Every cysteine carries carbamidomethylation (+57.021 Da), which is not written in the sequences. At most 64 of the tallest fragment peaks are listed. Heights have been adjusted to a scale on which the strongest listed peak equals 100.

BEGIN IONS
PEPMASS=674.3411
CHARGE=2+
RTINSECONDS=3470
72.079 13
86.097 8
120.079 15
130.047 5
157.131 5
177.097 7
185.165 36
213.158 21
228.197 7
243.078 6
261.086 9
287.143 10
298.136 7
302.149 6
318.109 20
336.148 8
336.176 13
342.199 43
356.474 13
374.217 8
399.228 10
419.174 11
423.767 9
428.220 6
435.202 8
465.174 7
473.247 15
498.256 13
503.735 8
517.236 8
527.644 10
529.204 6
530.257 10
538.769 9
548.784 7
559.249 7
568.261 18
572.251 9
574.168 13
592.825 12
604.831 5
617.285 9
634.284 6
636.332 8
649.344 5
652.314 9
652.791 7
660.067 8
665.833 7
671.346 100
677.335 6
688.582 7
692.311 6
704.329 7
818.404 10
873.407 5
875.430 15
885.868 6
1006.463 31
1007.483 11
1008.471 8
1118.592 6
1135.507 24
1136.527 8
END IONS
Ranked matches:
  LVEMGFPEAQAR - 0.99
Modified residues: none | Mass error: +1.8 ppm | Share of listed intensity explained: 61% | Cleavages seen: 6 of 11 | Protein match: E2 ubiquitin-conjugating enzyme (L484_008835, W9RHB5) | Precursor neutral mass: 1346.668 Da | Stretches of unproven order: L1-V2, P7-A9, Q10-R12
Interpreted peaks: {"671.346": "y6+", "342.199": "b3+", "185.165": "a2+", "1006.463": "y9+", "1135.507": "y10+", "213.158": "b2+", "318.109": "internal-EMG", "568.261": "y10++", "120.079": "immonium F", "473.247": "b4+", "875.430": "y8+", "336.176": "y6++", "72.079": "immonium V", "530.257": "b5+", "818.404": "y7+", "261.086": "internal-EM", "374.217": "y3+", "86.097": "immonium L/I", "503.735": "y9++", "298.136": "internal-PEA", "559.249": "y10-H2O++", "465.174": "internal-EMGF", "665.833": "p-NH3++", "677.335": "b6+", "302.149": "internal-GFP", "243.078": "internal-EM-H2O", "428.220": "y4-NH3+"}

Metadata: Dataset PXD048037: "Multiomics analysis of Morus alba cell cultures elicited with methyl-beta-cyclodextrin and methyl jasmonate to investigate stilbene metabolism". Material from Morus alba was analysed. Conditions of this sample: material: suspension culture cells; extract: total protein, phenol extraction, tryptic digest. The protease here was trypsin. Instrument used: 6550 iFunnel Q-TOF LC/MS. Fragmentation used: CID.